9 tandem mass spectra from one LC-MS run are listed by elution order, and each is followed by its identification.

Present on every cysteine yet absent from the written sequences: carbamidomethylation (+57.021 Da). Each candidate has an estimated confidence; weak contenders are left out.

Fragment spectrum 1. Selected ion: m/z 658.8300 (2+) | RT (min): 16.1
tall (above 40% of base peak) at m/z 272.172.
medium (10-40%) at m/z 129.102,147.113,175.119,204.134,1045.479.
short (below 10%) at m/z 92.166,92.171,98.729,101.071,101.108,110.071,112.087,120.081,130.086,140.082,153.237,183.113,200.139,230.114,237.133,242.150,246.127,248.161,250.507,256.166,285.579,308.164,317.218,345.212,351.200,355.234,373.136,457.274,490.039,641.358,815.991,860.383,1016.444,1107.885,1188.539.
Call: KATGVSAEDADPR
P(correct): 90%
Alternative assignments: none found
Calculated mass: 1315.6368 Da
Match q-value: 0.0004
Organism: Mus musculus
Order not shown by the fragments: T3-V5, S6-D11
Peak assignments: 101.11 = a1; 112.09 = imm(R-NH3); 175.12 = y1; 183.11 = b2-NH3; 200.14 = b2; 230.11 = int. ATG; 272.17 = y2; 457.27 = b5; 1045.48 = b11; 1188.54 = y12

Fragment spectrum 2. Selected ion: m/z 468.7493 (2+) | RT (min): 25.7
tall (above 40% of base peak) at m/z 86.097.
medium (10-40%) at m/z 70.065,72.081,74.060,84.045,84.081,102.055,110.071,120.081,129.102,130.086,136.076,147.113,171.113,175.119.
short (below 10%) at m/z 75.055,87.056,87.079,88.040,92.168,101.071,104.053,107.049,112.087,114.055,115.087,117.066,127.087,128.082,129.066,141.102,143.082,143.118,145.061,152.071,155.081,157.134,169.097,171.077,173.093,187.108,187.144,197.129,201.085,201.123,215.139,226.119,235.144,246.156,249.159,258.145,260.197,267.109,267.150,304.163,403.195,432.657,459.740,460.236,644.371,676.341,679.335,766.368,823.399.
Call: LGSSMNSIK
P(correct): 99%
Alternative assignments: none found
Calculated mass: 935.4746 Da
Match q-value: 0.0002
Organism: Mus musculus
Order not shown by the fragments: S4-S7
Peak assignments: 84.08 = imm(K-NH3); 86.10 = imm(L/I); 87.06 = imm(N); 104.05 = imm(M); 129.10 = y1-H2O; 130.09 = y1-NH3; 143.12 = a2; 147.11 = y1; 171.11 = b2; 258.15 = b3; 260.20 = y2; 403.20 = y8-H2O^2+; 459.74 = precursor-H2O^2+; 460.24 = precursor-NH3^2+; 823.40 = y8

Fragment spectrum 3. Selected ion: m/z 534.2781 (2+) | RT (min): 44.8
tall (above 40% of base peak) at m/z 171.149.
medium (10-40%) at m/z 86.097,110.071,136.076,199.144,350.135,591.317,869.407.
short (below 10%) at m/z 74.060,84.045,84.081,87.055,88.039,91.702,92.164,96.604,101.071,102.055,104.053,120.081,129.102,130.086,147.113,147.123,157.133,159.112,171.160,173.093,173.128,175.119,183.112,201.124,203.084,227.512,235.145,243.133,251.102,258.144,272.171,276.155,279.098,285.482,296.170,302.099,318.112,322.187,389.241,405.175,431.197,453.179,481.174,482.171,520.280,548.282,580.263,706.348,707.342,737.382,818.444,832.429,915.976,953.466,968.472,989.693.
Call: VVYDAMIEK
P(correct): 99%
Alternative assignments: none found
Calculated mass: 1066.5369 Da
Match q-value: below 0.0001
Organism: Mus musculus
Order not shown by the fragments: none
Peak assignments: 84.05 = imm(E-H2O); 84.08 = imm(K-NH3); 86.10 = imm(L/I); 88.04 = imm(D); 102.06 = imm(E); 104.05 = imm(M); 129.10 = y1-H2O; 130.09 = y1-NH3; 136.08 = imm(Y); 147.11 = y1; 171.15 = a2; 199.14 = b2; 203.08 = int. AM; 243.13 = int. IE; 251.10 = int. YD-CO; 258.14 = y2-H2O; 276.16 = y2; 279.10 = int. YD; 318.11 = int. DAM; 350.14 = int. YDA; 389.24 = y3; 431.20 = int. DAMI; 481.17 = int. YDAM; 520.28 = y4; 591.32 = y5; 706.35 = y6; 869.41 = y7; 968.47 = y8

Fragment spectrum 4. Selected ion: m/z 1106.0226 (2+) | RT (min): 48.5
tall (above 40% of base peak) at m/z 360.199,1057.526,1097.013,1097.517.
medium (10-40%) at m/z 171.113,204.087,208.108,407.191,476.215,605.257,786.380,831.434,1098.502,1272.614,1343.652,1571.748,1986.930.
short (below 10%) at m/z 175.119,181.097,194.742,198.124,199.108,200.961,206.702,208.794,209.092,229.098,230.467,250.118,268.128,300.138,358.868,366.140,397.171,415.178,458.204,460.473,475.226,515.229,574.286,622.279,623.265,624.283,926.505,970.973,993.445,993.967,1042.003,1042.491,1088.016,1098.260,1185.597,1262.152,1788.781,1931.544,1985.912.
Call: QPPTSEPMASQPEGSLVDGQR
P(correct): 99%
Alternative assignments: none found
Calculated mass: 2210.0274 Da
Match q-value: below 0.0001
Organism: Mus musculus
Order not shown by the fragments: P3-E6, P7-M8, P12-E13, G14-L16, G19-Q20
Peak assignments: 171.11 = int. PT-CO; 175.12 = y1; 181.10 = int. PT-H2O; 198.12 = a2; 199.11 = int. PT; 208.11 = b2-H2O; 209.09 = b2-NH3; 229.10 = int. PM; 300.14 = int. PMA; 360.20 = y3; 407.19 = b4-NH3; 458.20 = y4-NH3; 475.23 = y4; 515.23 = int. PMASQ; 574.29 = y5; 622.28 = b6-H2O; 623.27 = b6-NH3; 786.38 = y15^2+; 831.43 = y8; 1042.00 = y20^2+; 1057.53 = y10; 1097.01 = precursor-H2O^2+; 1097.52 = precursor-NH3^2+; 1185.60 = y11; 1272.61 = y12; 1343.65 = y13; 1571.75 = y15; 1985.91 = y19; 1986.93 = y19 iso1

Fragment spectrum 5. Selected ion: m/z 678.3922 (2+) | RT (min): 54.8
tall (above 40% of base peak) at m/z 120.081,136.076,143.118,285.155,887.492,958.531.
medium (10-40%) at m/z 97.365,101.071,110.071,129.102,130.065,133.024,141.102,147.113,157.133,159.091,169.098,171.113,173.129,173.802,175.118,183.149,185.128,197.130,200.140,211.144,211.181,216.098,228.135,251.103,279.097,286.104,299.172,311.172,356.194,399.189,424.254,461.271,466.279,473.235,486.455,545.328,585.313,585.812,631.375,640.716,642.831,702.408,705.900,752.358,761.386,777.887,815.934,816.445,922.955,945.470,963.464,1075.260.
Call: GLNLAANAAVTAAAK
P(correct): 99%
Alternative assignments: none found
Calculated mass: 1354.7569 Da
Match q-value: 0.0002
Organism: Mus musculus
Order not shown by the fragments: G1-L2, A6-N7, A9-V10, T11-A14
Peak assignments: 129.10 = y1-H2O; 143.12 = a2; 147.11 = y1; 171.11 = b2; 200.14 = y2-H2O; 285.16 = b3; 299.17 = int. NLA; 356.19 = int. NAAV; 461.27 = y5; 631.38 = y7; 702.41 = y8; 887.49 = y10; 958.53 = y11

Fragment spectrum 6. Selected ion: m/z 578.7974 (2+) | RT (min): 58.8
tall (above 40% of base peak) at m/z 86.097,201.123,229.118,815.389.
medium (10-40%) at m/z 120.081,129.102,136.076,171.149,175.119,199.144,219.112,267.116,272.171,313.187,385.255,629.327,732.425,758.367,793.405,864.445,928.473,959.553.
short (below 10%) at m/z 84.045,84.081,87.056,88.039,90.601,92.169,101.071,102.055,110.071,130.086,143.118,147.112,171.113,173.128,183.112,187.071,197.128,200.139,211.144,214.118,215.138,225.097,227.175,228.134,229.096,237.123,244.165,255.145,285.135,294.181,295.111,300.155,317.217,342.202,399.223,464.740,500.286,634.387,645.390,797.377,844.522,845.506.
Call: DLLGEEDIPR
P(correct): 99%
Alternative assignments: none found
Calculated mass: 1155.5772 Da
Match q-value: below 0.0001
Organism: Mus musculus
Order not shown by the fragments: D1-L2
Peak assignments: 84.05 = imm(E-H2O); 86.10 = imm(L/I); 88.04 = a1; 102.06 = imm(E); 143.12 = int. LG-CO; 171.11 = int. LG; 175.12 = y1; 187.07 = int. GE; 201.12 = a2; 211.14 = int. IP; 227.18 = int. LL; 229.12 = b2; 255.15 = y2-NH3; 272.17 = y2; 300.16 = int. LGE; 342.20 = b3; 385.26 = y3; 399.22 = b4; 464.74 = y8^2+; 500.29 = y4; 629.33 = y5; 758.37 = y6; 797.38 = y7-H2O; 815.39 = y7; 928.47 = y8

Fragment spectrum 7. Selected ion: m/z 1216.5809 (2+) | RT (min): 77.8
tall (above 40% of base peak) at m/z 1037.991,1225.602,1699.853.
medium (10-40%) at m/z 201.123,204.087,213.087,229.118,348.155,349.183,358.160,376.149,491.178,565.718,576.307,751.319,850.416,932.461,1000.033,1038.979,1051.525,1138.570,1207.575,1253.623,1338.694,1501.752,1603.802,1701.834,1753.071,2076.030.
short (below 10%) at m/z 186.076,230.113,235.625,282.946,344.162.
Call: DLEPDYPTYLSSSTSSIGGISSR
P(correct): 90%
Alternative assignments: none found
Calculated mass: 2431.1391 Da
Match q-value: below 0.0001
Organism: Mus musculus
Order not shown by the fragments: D1-L2, P4-Y6, P7-T8, S12-I17, G18-I20, S21-R23
Peak assignments: 201.12 = a2; 213.09 = int. PD; 229.12 = b2; 349.18 = y3; 358.16 = b3; 376.15 = int. PDY; 576.31 = y6; 1037.99 = y20^2+; 1138.57 = y12; 1225.60 = y13; 1338.69 = y14; 1501.75 = y15; 1699.85 = y17

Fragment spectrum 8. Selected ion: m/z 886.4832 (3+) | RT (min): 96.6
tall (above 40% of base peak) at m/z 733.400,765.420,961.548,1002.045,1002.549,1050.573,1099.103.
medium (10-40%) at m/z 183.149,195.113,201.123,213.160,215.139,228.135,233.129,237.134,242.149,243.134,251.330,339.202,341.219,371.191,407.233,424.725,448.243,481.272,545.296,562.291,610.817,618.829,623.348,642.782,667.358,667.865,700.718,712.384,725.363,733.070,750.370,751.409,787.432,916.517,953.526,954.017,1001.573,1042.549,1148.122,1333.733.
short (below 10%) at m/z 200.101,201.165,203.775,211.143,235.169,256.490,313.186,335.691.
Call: SLYPPPPPPQHLQMLPLQLSTFR
P(correct): 90%
Alternative assignments: none found
Calculated mass: 2656.4199 Da
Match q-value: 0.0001
Organism: Mus musculus
Order not shown by the fragments: S1-L2, P8-L12, Q13-L15, P16-L17, L19-R23
Peak assignments: 201.12 = b2; 339.20 = int. PLQ; 481.27 = y8^2+; 623.35 = y5; 733.40 = y6-H2O; 751.41 = y6; 765.42 = y20^3+; 953.53 = y16^2+; 954.02 = b17^2+; 961.55 = y8; 1002.05 = y17^2+; 1002.55 = y17^2+ iso1; 1050.57 = y18^2+; 1099.10 = y19^2+; 1333.73 = y11

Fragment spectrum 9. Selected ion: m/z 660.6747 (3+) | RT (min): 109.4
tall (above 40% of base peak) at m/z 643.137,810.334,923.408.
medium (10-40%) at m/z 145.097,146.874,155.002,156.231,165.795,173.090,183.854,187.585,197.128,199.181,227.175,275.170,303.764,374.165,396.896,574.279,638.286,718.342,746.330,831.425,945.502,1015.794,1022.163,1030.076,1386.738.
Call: TASDLMVLLLLGDESM(+15.99)QK
P(correct): 90%
Alternative assignments: none found
Calculated mass: 1978.9955 Da
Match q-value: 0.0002
Order not shown by the fragments: T1-A2, S3-V7, G12-D13, E14-M16, Q17-K18
Peak assignments: 145.10 = a2; 173.09 = b2; 199.18 = int. LL-CO; 227.18 = int. LL; 275.17 = y2; 574.28 = y5-CH4SO; 638.29 = y5; 718.34 = b7; 746.33 = y7-CH4SO; 810.33 = y7; 831.43 = b8; 923.41 = y8

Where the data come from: The sample was sourced from Mus musculus. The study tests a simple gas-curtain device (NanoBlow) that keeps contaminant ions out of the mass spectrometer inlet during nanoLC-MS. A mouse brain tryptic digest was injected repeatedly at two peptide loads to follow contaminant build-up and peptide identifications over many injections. Sample details: material: brain tryptic digest; dose: 100 ng peptide injected. Protease: trypsin. Note that the data were acquired on Q Exactive with HCD fragmentation.